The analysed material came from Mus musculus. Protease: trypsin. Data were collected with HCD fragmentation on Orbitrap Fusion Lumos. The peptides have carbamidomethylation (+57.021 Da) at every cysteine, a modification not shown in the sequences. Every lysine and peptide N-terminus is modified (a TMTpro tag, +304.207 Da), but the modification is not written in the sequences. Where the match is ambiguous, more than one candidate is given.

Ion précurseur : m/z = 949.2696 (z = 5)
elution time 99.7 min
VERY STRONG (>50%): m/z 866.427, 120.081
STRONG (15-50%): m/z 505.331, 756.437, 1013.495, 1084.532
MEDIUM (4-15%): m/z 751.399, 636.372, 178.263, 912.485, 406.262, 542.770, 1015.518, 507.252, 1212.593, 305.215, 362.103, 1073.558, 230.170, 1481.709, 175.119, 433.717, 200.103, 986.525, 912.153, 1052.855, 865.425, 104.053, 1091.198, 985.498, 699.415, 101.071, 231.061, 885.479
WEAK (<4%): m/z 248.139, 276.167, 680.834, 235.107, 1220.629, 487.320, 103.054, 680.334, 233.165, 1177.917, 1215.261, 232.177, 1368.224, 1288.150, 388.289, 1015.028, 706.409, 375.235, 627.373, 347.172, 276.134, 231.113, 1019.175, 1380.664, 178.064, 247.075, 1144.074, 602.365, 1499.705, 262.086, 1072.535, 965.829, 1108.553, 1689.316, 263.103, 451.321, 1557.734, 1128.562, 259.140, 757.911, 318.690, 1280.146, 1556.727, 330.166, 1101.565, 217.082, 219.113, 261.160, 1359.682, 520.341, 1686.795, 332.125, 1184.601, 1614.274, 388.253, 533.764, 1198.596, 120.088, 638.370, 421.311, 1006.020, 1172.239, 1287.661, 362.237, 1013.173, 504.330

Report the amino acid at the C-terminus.
It is arginine (R).

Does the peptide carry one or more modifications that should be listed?
Yes, record oxidation on M3.

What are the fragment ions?
y1 (175.119), y2 (276.167), y3 (375.235), y5 (602.365), y6 (699.415), y7 (756.437), y8 (885.479), y9 (986.525), y10 (1073.558), y11 (1220.629), y12 (1380.664), y13 (1481.709), y15(2+) (1015.028), y16(2+) (1072.535), y25(3+) (1172.239), b1 (406.262), b2 (505.331), y2-17 (259.140), y15-18(2+) (1006.020), b2-18 (487.320), b12-18 (1686.795), int(LDT) (330.166), int(FAQ) (347.172), immonium Q (101.071), immonium M (104.053), immonium F (120.081), tag ion (305.215)

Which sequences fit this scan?
- TVM(+15.99)DDFAQFLDTCCKAADKDTCFSTEGPNLVTR [0.90]
- TVMDDFAQFLDTCCKAADKDTCFSTEGP(+15.99)NLVTR [0.05]

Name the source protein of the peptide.
Albumin (Alb, P07724), residues 570 to 602.

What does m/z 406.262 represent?
The annotation at m/z 406.262 is b1, which stands for the first residue (T), charge 1+.